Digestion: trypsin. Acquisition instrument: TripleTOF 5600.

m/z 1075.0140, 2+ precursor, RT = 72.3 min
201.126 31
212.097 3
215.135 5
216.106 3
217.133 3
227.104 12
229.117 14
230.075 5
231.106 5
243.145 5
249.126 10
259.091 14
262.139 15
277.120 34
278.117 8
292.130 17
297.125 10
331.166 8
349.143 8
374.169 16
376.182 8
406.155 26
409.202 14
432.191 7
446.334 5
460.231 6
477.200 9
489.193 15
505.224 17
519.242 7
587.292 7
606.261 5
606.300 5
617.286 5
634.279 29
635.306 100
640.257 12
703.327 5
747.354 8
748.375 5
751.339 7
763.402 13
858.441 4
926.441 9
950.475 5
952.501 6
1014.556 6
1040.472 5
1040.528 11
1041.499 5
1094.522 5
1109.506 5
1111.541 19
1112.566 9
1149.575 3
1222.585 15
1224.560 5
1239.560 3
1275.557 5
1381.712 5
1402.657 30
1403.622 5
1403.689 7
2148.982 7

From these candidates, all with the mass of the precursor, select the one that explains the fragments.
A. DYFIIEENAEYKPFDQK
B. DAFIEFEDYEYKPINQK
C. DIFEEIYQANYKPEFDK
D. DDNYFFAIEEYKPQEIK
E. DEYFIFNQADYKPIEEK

Pick C, DIFEEIYQANYKPEFDK.

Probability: 99%
Identified fragments: a2 201.126, int(PE) 227.104, b2 229.117, int(EE) 259.091, y2 262.139, int(YQ) 292.130, int(PEF) 374.169, b3 376.182, y3 409.202, int(PEFD) 489.193, b4 505.224, int(IFEE) 519.242, y5-H2O 617.286, b5 634.279, y5 635.306, b6 747.354, y6 763.402, y9-NH3 1094.522, b9 1109.506, y9 1111.541, y10-NH3 1222.585, y11 1402.657